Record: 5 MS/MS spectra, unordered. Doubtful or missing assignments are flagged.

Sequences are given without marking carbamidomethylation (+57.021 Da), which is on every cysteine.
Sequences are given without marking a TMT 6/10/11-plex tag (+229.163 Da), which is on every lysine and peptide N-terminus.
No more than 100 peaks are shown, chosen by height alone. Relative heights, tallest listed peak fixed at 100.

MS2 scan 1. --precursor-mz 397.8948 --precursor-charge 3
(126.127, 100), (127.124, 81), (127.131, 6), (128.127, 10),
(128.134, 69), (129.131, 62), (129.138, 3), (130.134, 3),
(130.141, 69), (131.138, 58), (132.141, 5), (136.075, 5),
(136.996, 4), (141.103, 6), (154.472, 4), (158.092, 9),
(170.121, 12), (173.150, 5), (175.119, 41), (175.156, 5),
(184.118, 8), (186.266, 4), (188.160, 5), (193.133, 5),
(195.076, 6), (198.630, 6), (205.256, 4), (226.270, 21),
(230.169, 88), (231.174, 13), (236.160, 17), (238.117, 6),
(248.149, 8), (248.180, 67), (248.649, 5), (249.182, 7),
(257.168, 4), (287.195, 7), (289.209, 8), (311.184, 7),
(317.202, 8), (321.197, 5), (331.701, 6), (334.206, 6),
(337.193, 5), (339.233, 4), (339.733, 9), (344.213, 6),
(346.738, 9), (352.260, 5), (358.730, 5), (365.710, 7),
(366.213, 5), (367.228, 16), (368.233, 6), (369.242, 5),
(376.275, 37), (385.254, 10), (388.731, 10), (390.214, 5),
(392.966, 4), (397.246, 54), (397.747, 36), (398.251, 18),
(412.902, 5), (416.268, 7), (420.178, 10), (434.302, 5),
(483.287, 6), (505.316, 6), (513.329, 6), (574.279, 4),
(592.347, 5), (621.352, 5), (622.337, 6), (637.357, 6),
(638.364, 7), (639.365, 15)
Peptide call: none found

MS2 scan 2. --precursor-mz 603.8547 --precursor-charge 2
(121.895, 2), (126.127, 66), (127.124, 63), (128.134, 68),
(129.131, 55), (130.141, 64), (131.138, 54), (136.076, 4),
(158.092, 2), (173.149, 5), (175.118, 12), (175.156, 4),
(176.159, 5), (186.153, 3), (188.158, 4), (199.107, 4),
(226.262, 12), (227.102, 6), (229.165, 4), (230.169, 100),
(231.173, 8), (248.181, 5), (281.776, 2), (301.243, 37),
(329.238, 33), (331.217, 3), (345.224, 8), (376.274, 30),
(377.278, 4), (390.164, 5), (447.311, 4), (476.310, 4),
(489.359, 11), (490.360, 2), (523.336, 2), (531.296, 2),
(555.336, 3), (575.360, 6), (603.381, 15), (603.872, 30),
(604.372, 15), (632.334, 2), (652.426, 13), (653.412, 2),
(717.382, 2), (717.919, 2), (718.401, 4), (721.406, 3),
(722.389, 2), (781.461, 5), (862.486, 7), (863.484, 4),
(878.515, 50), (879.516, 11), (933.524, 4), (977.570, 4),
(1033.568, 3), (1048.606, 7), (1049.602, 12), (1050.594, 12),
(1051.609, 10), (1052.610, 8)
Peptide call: VFVATDAVR (prob. 80%); else another sequence or form (prob. 20%)
Marked peaks: 126.13 -> reporter ion | 127.12 -> reporter ion | 128.13 -> reporter ion | 129.13 -> reporter ion | 130.14 -> reporter ion | 131.14 -> reporter ion | 158.09 -> y1-NH3 | 175.12 -> y1 | 230.17 -> cleaved tag | 231.17 -> cleaved tag 13C | 301.24 -> a1 | 329.24 -> b1 | 345.22 -> y3 | 476.31 -> b2 | 632.33 -> y6 | 862.49 -> b6 | 863.48 -> b6 13C | 933.52 -> b7

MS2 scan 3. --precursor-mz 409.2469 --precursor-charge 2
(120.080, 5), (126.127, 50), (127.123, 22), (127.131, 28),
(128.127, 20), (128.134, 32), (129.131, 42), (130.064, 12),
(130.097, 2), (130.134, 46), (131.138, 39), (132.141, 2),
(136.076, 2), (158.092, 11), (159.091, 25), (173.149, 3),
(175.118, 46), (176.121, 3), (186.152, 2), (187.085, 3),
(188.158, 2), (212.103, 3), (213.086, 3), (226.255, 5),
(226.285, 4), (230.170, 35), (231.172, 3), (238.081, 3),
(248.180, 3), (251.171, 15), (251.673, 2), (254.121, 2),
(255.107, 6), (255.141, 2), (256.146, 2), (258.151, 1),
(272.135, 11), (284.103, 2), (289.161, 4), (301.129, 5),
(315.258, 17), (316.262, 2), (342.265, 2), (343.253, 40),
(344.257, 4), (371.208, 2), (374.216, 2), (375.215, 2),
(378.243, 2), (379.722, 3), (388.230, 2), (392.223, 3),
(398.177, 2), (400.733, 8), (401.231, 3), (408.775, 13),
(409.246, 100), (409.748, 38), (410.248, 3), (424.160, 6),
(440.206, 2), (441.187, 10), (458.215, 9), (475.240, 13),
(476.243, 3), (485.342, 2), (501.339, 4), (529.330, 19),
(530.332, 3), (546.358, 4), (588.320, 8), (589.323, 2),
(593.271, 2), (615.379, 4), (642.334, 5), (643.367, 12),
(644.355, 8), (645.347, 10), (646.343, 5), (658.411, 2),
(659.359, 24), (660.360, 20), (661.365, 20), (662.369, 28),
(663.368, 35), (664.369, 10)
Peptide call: unassigned

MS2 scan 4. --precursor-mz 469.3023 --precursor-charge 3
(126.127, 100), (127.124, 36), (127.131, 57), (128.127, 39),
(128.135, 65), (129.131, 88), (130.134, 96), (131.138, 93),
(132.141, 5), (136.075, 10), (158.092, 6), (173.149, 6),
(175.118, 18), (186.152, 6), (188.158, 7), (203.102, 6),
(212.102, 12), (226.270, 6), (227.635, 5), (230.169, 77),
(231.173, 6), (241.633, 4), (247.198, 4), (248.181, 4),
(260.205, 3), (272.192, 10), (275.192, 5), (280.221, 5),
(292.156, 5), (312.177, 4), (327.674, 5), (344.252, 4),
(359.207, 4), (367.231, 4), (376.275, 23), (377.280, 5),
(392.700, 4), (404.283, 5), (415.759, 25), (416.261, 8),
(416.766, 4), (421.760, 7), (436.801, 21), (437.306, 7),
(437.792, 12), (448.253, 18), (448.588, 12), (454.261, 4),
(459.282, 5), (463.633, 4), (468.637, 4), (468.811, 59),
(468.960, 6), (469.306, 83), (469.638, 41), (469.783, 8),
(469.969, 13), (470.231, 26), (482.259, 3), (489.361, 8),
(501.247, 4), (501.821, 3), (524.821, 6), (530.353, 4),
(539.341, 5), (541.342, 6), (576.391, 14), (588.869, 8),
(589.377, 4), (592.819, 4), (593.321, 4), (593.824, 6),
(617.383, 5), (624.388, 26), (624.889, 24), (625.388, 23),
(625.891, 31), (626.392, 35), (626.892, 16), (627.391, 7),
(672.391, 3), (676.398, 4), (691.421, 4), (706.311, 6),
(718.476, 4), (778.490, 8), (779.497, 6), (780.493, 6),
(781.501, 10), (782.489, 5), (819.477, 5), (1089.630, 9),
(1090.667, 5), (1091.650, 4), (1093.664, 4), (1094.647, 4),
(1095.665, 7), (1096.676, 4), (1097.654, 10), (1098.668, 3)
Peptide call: unidentified

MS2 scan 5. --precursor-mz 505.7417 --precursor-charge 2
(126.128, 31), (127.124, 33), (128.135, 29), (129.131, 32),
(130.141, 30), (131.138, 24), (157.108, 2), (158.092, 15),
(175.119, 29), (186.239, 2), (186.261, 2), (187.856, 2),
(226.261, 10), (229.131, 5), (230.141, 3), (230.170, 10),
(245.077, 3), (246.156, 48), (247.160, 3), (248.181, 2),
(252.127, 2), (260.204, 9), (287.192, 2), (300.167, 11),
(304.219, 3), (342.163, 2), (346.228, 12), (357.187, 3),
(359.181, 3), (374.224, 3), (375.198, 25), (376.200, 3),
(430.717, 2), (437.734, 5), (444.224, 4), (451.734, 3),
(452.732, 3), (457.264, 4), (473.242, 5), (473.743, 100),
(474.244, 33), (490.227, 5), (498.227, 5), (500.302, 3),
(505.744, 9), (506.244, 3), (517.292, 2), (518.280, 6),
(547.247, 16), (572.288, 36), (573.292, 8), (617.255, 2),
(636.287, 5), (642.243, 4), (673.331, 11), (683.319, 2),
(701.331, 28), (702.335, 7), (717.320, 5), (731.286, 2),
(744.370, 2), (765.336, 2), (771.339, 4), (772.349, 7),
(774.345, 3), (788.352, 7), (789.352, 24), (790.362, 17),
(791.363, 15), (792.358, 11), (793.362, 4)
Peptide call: GSM[Oxidation]DEAR (prob. 90%)
PTMs: oxidation on M3
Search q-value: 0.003
From protein: Tetratricopeptide repeat protein 7B (TTC7B, Q86TV6)
Protein positions: 744-750
Marked peaks: 126.13 -> reporter ion | 127.12 -> reporter ion | 128.14 -> reporter ion | 129.13 -> reporter ion | 130.14 -> reporter ion | 131.14 -> reporter ion | 157.11 -> y1-H2O | 158.09 -> y1-NH3 | 175.12 -> y1 | 229.13 -> y2-NH3 | 230.17 -> cleaved tag | 246.16 -> y2 | 247.16 -> y2 13C | 287.19 -> b1 | 346.23 -> a2 | 357.19 -> y3-H2O | 374.22 -> b2 | 375.20 -> y3 | 376.20 -> y3 13C | 457.26 -> b3-CH4SO | 473.74 -> precursor-CH4SO(2+) | 474.24 -> precursor-CH4SO(2+) 13C | 490.23 -> y4 | 505.74 -> precursor(2+) | 506.24 -> precursor(2+) 13C | 572.29 -> b4-CH4SO | 573.29 -> b4-CH4SO 13C | 636.29 -> b4 | 701.33 -> b5-CH4SO | 702.34 -> b5-CH4SO 13C | 765.34 -> b5

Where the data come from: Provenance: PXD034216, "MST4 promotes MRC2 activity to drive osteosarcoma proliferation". The sample was sourced from Homo sapiens. Sample details: strain: SaOS-2; material: osteosarcoma cells; tmt mix: MST4 overexpression and empty vector control, three replicates each. Protein cleavage by trypsin. MS/MS on Orbitrap Fusion, fragmentation by HCD.